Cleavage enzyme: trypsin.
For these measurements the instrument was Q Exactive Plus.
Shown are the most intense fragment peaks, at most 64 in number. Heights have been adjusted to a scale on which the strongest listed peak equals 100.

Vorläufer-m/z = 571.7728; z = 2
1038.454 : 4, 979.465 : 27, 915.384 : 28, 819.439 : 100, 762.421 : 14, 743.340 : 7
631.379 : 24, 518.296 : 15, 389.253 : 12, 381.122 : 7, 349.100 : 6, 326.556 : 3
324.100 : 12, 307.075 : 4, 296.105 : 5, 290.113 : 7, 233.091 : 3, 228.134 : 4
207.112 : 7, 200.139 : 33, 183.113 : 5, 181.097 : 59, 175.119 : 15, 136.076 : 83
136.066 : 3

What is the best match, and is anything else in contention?
YC(cam)GMLETIR
Estimated probability: 99%
Not ruled out: -

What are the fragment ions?
136.076 (imm. Y), 175.119 (y1), 296.105 (a2), 324.100 (b2), 349.100 (internal C(cam)GM), 381.122 (b3), 389.253 (y3), 518.296 (y4), 631.379 (y5), 762.421 (y6), 819.439 (y7), 979.465 (y8)